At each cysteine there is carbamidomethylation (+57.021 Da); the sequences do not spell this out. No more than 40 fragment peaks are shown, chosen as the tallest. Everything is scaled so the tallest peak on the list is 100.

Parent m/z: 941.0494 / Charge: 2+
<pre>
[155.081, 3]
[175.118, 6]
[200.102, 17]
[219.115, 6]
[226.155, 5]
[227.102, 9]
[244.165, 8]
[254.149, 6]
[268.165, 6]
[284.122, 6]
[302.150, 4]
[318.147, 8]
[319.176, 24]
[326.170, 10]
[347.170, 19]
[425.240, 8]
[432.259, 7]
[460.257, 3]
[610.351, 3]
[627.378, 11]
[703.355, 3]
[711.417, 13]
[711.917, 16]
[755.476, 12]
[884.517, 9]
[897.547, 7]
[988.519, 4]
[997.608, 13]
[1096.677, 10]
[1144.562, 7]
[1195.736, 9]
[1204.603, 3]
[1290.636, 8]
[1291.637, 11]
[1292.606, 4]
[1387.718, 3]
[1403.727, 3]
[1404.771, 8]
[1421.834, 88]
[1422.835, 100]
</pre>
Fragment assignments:
  175.118 y(1)
  627.378 y(5)
  755.476 y(6)
  884.517 y(7)
  997.608 y(8)
  1096.677 y(9)
  1195.736 y(10)
  1421.834 y(12)
  711.417 y(12)(2+)
  200.102 b(3)
  347.170 b(4)
  460.257 b(5)
  610.351 y(5)-17
  319.176 a(4)
  432.259 a(5)
  226.155 int. KP
  227.102 int. PE
  326.170 int. PEV
  425.240 int. PEVV
  711.917 y(12)(2+) isotope
  1422.835 y(12) isotope
Top candidate: AGAFIPEVVLEKPELIR
Posterior probability: 99%
Runners-up: -
Modified residues: none
Chemical formula: C88H145N21O24
Monoisotopic mass: 1880.0771 Da
Bond coverage: 10 of 16
Source protein: BHMT (MEDL_52936, A0A8S3UHK0)
Residues: 34-50
Observed mass: 1880.084 Da
Residues the ladder does not order: A1-A3, P6-E7, P13-I16

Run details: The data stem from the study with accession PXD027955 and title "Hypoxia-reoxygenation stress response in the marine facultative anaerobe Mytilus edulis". Species: Mytilus edulis. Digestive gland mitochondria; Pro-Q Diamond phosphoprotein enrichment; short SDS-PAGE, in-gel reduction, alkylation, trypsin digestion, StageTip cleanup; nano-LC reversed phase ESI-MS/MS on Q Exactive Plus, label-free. Sample details: material: digestive gland mitochondria; extract: phosphoprotein enrichment; treatment: hypoxia-reoxygenation (10 min anoxia, 15 min reoxygenation). Protease used: trypsin.